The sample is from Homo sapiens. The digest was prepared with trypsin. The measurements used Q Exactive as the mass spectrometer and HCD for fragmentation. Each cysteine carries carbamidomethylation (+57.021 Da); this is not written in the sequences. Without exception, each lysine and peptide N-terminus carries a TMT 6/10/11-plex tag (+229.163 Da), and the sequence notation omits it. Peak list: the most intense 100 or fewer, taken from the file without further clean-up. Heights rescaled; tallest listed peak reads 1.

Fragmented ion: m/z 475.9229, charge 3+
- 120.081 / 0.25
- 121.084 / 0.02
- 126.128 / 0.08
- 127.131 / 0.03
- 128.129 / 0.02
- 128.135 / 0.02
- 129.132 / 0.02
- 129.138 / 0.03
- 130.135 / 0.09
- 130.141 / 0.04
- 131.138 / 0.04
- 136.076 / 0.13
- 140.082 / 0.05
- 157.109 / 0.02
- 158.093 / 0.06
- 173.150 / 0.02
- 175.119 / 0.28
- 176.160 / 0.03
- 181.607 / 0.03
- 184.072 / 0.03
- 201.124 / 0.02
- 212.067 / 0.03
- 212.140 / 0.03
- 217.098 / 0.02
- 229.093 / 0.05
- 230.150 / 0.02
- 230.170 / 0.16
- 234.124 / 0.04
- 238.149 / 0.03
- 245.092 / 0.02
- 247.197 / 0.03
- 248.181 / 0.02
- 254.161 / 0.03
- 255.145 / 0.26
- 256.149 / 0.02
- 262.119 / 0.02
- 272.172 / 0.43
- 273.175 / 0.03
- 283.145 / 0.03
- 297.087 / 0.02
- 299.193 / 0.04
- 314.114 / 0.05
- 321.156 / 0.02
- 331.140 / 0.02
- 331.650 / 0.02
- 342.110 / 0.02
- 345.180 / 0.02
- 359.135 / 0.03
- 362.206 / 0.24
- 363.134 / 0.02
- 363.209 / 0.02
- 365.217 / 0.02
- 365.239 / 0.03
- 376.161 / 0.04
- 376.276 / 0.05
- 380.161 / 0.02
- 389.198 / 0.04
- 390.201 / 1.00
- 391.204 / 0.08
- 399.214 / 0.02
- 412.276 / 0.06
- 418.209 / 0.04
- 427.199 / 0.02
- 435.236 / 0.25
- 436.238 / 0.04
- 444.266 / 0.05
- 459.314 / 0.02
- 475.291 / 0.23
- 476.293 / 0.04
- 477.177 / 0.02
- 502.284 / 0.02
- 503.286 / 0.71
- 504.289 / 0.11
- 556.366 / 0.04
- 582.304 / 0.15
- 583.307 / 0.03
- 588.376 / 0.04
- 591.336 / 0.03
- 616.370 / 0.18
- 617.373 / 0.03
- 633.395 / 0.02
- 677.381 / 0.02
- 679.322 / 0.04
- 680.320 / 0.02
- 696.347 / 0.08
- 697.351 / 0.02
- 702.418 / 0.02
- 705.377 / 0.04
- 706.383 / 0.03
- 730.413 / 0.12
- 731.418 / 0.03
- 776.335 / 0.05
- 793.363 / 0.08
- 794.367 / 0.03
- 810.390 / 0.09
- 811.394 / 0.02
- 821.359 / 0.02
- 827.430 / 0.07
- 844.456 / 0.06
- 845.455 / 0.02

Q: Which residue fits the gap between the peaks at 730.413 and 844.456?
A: That is a gap of 114.043, so it matches asparagine (N) (residue mass 114.043).

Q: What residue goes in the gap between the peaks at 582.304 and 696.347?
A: Peak-to-peak difference 114.043; matches asparagine (N), residue mass 114.043.

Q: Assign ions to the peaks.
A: 120.081 -> imm. F, 121.084 -> imm. F iso1, 126.128 -> reporter ion, 127.131 -> reporter ion, 128.129 -> reporter ion, 128.135 -> reporter ion, 129.132 -> reporter ion, 129.138 -> reporter ion, 130.135 -> reporter ion, 130.141 -> reporter ion, 131.138 -> reporter ion, 136.076 -> imm. Y, 157.109 -> y1-H2O, 158.093 -> y1-NH3, 175.119 -> y1, 229.093 -> NN internal, 230.170 -> tag ion, 234.124 -> NF-CO internal, 254.161 -> y2-H2O, 255.145 -> y2-NH3, 256.149 -> y2-NH3 iso1, 262.119 -> NF internal, 272.172 -> y2, 273.175 -> y2 iso1, 283.145 -> y4-NH3^2, 362.206 -> a1, 363.209 -> a1 iso1, 376.161 -> NNF internal, 390.201 -> b1, 391.204 -> b1 iso1, 418.209 -> y3-NH3, 435.236 -> y3, 436.238 -> y3 iso1, 503.286 -> b2, 504.289 -> b2 iso1, 582.304 -> y4, 583.307 -> y4 iso1, 588.376 -> a3, 616.370 -> b3, 617.373 -> b3 iso1, 679.322 -> y5-NH3, 680.320 -> y5-NH3 iso1, 696.347 -> y5, 697.351 -> y5 iso1, 702.418 -> a4, 730.413 -> b4, 731.418 -> b4 iso1, 793.363 -> y6-NH3, 794.367 -> y6-NH3 iso1, 810.390 -> y6, 811.394 -> y6 iso1, 827.430 -> b5-NH3, 844.456 -> b5, 845.455 -> b5 iso1

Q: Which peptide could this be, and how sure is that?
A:
  CLLNNFYPR	almost certain

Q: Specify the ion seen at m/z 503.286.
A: Peak at m/z 503.286, assigned b2: the first 2 residues (CL), charge 1+.